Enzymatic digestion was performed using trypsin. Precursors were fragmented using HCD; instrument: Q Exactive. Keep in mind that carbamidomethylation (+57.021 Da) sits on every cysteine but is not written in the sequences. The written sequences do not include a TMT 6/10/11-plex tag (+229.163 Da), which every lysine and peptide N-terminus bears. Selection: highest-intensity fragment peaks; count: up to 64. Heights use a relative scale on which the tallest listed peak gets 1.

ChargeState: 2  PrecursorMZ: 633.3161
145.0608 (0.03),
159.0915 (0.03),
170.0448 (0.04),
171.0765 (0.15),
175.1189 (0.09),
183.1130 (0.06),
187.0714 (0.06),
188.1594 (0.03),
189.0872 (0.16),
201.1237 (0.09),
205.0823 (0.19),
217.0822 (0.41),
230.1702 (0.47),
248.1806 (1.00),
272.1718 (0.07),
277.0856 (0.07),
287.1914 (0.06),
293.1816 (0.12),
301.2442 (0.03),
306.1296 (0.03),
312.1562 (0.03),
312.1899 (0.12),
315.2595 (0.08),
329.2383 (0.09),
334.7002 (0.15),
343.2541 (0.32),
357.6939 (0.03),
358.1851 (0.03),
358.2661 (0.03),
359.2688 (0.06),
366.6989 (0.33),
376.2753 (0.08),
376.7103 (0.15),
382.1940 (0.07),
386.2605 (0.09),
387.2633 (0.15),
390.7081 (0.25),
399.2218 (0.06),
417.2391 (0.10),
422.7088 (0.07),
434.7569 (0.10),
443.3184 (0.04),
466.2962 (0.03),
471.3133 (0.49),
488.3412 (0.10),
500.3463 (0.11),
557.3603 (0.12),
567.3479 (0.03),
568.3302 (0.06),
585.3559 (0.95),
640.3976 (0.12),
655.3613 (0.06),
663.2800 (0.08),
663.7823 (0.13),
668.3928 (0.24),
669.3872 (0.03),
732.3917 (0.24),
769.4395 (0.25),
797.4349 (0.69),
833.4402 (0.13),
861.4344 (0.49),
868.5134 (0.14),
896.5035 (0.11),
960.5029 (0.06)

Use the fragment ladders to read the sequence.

The precursor is at m/z 633.3161, its charge is 2+, and its neutral mass is 1264.618 Da.

The b series is read from the N-terminus and starts from a proton (1.007):
b1 343.2541: +342.2468 = L/I with the terminal +229.16
b2 471.3133: +128.0592 = Q
b3 585.3559: +114.0426 = N
b4 732.3917: +147.0358 = M(+15.99)
b5 861.4344: +129.0427 = E
b6 960.5029: +99.0685 = V
Delta (MH+ - H2O - last b): 287.11 = maybe T + W; order not shown

These singly charged ions give only part of the sequence: LQNM[Oxidation]EV{287.11}. Read L as L or I.

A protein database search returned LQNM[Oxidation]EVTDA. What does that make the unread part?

287.11 Da is TDA, whose residues add up to 287.112.
Peptide mass: 1264.617 Da (calculated).

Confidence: 99%
Peak assignments: 205.0823 [y2 +DA] | 306.1296 [y3 +T] | 343.2541 [b1 +L] | 471.3133 [b2 +Q] | 585.3559 [b3 +N] | 732.3917 [b4 +M[Oxidation]] | 861.4344 [b5 +E] | 960.5029 [b6 +V] | 187.0714 [y2-H2O] | 567.3479 [b3-H2O] | 568.3302 [b3-NH3] | 668.3928 [b4-CH4SO] | 797.4349 [b5-CH4SO] | 896.5035 [b6-CH4SO] | 315.2595 [a1] | 443.3184 [a2] | 557.3603 [a3] | 833.4402 [a5] | 230.1702 [intact tag]